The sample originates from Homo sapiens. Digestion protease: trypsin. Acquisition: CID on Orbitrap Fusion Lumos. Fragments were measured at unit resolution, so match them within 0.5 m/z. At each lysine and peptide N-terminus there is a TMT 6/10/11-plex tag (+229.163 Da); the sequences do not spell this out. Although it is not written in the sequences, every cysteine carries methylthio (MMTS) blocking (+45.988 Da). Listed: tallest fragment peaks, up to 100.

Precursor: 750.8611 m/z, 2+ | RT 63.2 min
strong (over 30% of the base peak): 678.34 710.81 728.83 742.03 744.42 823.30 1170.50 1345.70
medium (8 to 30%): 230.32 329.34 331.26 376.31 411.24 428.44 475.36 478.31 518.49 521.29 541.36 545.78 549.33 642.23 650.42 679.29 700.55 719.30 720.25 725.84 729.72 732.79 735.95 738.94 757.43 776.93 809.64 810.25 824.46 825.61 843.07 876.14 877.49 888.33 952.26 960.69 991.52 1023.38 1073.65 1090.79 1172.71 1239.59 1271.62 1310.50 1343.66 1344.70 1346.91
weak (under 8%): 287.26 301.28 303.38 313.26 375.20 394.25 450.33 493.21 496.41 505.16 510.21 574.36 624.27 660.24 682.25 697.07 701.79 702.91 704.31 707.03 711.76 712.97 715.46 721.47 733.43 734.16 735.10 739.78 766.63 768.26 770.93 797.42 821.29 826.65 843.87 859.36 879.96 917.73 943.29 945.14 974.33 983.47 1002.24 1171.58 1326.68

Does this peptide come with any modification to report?
No modifications to list.

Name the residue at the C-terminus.
Arginine, written R.

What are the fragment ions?
411.24	y(3) +CSR
510.21	y(4) +V
624.27	y(5) +N
823.30	y(7) +AQ
952.26	y(8) +E
1023.38	y(9) +A
1170.50	y(10) +F
331.26	b(1) +T
478.31	b(2) +F
549.33	b(3) +A
678.34	b(4) +E
877.49	b(6) +AQ
991.52	b(7) +N
1239.59	b(9) +VC
1326.68	b(10) +S
493.21	y(4)-NH3
1073.65	b(8)-NH3
303.38	a(1)
450.33	a(2)
521.29	a(3)
650.42	a(4)
742.03	p-H2O^2
679.29	b(4) 13C
824.46	y(7) 13C
1171.58	y(10) 13C

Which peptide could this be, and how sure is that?
TFAEAQNVCSR [99%]